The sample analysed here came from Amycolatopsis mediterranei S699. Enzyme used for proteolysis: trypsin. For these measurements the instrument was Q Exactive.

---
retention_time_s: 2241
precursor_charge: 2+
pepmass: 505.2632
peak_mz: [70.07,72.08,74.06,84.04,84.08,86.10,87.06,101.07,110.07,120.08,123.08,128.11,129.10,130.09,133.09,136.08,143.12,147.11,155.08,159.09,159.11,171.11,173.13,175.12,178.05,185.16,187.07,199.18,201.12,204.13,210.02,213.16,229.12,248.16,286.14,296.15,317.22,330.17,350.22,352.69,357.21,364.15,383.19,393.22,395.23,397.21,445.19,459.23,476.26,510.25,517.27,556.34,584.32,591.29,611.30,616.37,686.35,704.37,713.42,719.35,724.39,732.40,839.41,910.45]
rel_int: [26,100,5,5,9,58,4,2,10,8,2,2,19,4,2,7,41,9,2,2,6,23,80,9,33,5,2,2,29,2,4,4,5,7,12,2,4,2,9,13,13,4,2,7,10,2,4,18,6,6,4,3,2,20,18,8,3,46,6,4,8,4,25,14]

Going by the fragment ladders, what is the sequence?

The neutral mass calculated from the precursor m/z 505.2632 and charge 2+ is 1008.512 Da.

y ladder from the C-terminus, baseline water + proton = 19.018:
y1 147.11: +128.09 = K
y2 248.16: +101.05 = T
y3 395.23: +147.07 = F
y4 510.25: +115.02 = D
y5 611.30: +101.05 = T
y6 724.39: +113.09 = L/I
y7 839.41: +115.02 = D
y8 910.45: +71.04 = A
Mass difference, last y ion to MH+: 99.07 = V

b ions: N-terminus first, starting mass one proton (1.007):
b2 171.11: +170.10 = possibly A + V, or G + L/I (order not shown)
b3 286.14: +115.03 = D

It matches VADITDFTK, which is 1008.513 Da by calculation. These steps cannot tell L from I.

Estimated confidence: 99%
Fragment matches: y1 at 147.11, y2 at 248.16, y3 at 395.23, y4 at 510.25, y5 at 611.30, y6 at 724.39, y7 at 839.41, y8 at 910.45, b2 at 171.11, b3 at 286.14, y1-H2O at 129.10, y1-NH3 at 130.09, a2 at 143.12, int(AD) at 187.07, int(DI-CO) at 201.12, int(DI) at 229.12, int(DIT) at 330.17, int(TDF) at 364.15, int(DITD) at 445.19, imm. V at 72.08, imm. T at 74.06, imm. K-NH3 at 84.08, imm. L/I at 86.10, imm. F at 120.08
Apparently also in the isolation window: IVHPVEGAPGIELGK, charge 3, m/z 505.96; its peaks: y2 at 204.13, b2 at 213.16, y3 at 317.22, b3 at 350.22, y6 at 616.37, y7 at 713.42, b7 at 732.40